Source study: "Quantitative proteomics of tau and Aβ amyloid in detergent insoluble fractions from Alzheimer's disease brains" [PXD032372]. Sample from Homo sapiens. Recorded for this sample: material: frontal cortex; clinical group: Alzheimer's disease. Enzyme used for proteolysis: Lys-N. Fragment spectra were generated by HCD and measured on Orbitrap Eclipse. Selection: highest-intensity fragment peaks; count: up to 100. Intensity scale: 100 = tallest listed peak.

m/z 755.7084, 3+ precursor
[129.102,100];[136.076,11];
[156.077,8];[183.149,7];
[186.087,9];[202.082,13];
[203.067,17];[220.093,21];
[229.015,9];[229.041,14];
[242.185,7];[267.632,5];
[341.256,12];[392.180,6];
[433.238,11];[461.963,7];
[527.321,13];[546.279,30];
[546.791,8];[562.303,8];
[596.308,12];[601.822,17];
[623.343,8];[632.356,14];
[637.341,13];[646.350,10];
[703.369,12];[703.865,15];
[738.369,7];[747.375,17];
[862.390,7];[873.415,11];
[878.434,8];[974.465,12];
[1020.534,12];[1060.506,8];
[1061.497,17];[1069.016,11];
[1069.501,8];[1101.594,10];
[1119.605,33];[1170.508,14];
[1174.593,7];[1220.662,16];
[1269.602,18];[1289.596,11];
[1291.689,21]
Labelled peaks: 129.102 [y1-18]; 136.076 [immonium Y]; 433.238 [y4]; 546.279 [b10^2]; 562.303 [b5]; 596.308 [y5]; 637.341 [b12-18^2]; 646.350 [b12^2]; 873.415 [y7]; 974.465 [y8]; 1060.506 [y19-17^2]; 1061.497 [y9]; 1069.016 [y19^2]; 1174.593 [y10]; 1289.596 [y11]; 1291.689 [b12]
Assignment: KAQAYQTGKDISTNYYASQK (confidence 0.90)
Modified residues: none | Formula: C99H153N27O34 | Precursor error: -1.7 ppm | Intensity explained: 44% | Bonds covered: 9 of 19 | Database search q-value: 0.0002 | Source protein: Endoplasmin (HSP90B1, P14625) | Residues: 663-682 | Species: Homo sapiens | Measured neutral mass: 2264.103 Da | Stretches of unproven order: A2-Y5, Q6-K9, N14-Y15, A17-K20
Likely co-fragmented peptide: KIVADKDYSVTANS [z=2] - 220.093 [y2]; 341.256 [b3]; 392.180 [y4]; 527.321 [b5]; 1119.605 [b10]; 1220.662 [b11]; 1269.602 [y12]